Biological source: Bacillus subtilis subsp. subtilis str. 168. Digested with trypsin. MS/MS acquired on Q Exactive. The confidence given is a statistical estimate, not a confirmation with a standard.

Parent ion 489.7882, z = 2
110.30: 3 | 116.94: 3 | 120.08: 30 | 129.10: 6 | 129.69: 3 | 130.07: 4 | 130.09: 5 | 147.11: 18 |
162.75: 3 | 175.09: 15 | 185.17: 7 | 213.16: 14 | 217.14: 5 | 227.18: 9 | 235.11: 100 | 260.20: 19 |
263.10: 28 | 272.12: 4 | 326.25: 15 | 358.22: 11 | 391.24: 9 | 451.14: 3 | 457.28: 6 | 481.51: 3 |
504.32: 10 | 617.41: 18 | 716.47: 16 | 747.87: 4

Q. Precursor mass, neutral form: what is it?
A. A neutral mass of 977.562 Da follows from (m/z − 1.00728) × 2.

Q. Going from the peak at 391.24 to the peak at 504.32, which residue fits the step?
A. It works out to 113.08, which fits leucine or isoleucine (L/I) (residue mass 113.08).

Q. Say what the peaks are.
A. 235.11 [a2], 120.08 [imm F], 263.10 [b2], 260.20 [y2], 147.11 [y1], 617.41 [y5], 716.47 [y6], 326.25 [int. VIL], 213.16 [int. VI], 358.22 [int. ILM], 504.32 [y4], 227.18 [int. IL], 391.24 [y3], 185.17 [int. VI-CO], 129.10 [y1-H2O], 457.28 [int. VILM], 130.09 [y1-NH3]

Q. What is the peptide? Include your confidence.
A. DFVILMIK
Posterior probability: 0.99

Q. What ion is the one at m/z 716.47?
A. The identity of the m/z 716.47 peak is y6: the last 6 residues (VILMIK), charge 1+.

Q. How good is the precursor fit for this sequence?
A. Compared with the calculated m/z (489.7883), the error amounts to -0.1 ppm.